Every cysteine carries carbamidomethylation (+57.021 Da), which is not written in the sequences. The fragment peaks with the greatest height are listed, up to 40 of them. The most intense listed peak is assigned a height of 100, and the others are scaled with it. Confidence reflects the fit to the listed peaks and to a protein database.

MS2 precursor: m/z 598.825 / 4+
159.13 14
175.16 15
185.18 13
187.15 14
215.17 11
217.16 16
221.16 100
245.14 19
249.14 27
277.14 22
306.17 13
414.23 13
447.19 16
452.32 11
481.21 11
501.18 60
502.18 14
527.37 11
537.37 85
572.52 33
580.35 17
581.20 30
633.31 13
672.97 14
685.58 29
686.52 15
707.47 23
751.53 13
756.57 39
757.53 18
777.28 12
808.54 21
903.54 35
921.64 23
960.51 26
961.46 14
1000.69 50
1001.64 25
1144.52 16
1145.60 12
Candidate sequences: {"TFGAPRPYSSSGPSPFALAVVKR": 0.99}
Monoisotopic mass: 2391.2699 Da | Explained intensity: 53% | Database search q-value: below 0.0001 | Source protein: Cordon-bleu protein-like 1 (Cobll1, Q3UMF0) | Location: 1118-1140 | Species: Mus musculus | Residues the ladder does not order: T1-F2, P5-S14, A19-K22
Labelled peaks: 221.16 -> a2 | 501.18 -> y9++ or y4 | 1000.69 -> y9 | 756.57 -> y7 | 903.54 -> y8 | 572.52 -> y5 | 685.58 -> y6 | 249.14 -> b2 | 960.51 -> b9-NH3 or y18++ | 1001.64 -> y9 isotope | 757.53 -> y7 isotope | 686.52 -> y6 isotope | 175.16 -> y1 | 672.97 -> y19+++ | 306.17 -> b3 | 452.32 -> y8++

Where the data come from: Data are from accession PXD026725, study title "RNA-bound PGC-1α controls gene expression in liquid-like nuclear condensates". Material from Mus musculus was analysed. Protein digestion was performed with trypsin. Fragments were measured at unit resolution, so match them within 0.5 m/z.